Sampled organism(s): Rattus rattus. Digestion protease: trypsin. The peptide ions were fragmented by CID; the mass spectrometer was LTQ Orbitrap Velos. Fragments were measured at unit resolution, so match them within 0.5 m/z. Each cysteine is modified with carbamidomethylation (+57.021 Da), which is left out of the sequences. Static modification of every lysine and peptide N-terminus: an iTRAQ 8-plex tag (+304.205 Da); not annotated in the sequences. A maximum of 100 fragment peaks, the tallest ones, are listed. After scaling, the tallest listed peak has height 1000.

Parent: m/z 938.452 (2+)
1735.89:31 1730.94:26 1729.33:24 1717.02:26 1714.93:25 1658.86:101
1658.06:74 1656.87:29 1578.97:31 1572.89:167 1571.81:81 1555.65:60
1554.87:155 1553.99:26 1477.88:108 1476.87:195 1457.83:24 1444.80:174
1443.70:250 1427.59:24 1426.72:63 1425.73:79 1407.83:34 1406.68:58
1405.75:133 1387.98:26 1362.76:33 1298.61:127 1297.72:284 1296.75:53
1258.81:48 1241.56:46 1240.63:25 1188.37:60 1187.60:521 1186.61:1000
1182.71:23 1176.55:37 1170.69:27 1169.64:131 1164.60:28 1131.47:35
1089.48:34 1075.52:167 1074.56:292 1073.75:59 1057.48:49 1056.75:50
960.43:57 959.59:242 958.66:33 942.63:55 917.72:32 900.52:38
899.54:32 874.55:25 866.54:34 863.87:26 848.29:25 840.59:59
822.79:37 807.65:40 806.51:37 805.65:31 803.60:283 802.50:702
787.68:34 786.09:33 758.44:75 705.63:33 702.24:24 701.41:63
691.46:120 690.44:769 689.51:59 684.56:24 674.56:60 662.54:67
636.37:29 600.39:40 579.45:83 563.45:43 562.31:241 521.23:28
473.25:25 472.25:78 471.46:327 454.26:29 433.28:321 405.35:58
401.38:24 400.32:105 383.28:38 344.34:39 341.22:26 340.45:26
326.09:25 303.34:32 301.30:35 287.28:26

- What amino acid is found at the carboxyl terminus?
  Arginine (R).

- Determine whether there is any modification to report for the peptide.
  The answer is no.

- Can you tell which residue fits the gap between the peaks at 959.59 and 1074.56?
  The distance between the peaks is 114.97, which fits the residue mass of aspartate (D), 115.03.

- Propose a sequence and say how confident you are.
  QEQPGDDTTEAPQR
Probability correct: 99%
Alternative assignments: none in contention

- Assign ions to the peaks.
  y2 (303.34), y3-NH3 (383.28), y3 (400.32), y3 isotope (401.38), a1 (405.35), b1 (433.28), y4-NH3 (454.26), y4 (471.46), b2 (562.31), b2 isotope (563.45), y5 (600.39), a3 (662.54), b3 (690.44), b3 isotope (691.46), y6 (701.41), y6 isotope (702.24), y7 (802.50), y7 isotope (803.60), y8-H2O (899.54), y8-NH3 (900.52), b6-NH3 (942.63), b6 (959.59), b6 isotope (960.43), b7-NH3 (1057.48), b7 (1074.56), b7 isotope (1075.52), y10 (1089.48), y11-NH3 (1169.64), y11-NH3 isotope (1170.69), y11 (1186.61), y11 isotope (1187.60), y12-H2O (1296.75), y12-NH3 (1297.72), y12-NH3 isotope (1298.61), b10 (1405.75), b10 isotope (1406.68), y13-H2O (1425.73), y13 (1443.70), y13 isotope (1444.80), b11 (1476.87), b11 isotope (1477.88)

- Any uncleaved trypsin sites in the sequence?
  There are none.

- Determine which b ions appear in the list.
  b1, b2, b3, b6, b7, b10 and b11.

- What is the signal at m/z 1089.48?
  The signal at m/z 1089.48 is annotated y10: the last 10 residues (GDDTTEAPQR), charge 1+.

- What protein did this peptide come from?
  Protein OS-9 (Os9, Q5RKH6, Rattus norvegicus), residues 384 to 397 (shared; other genes: 1).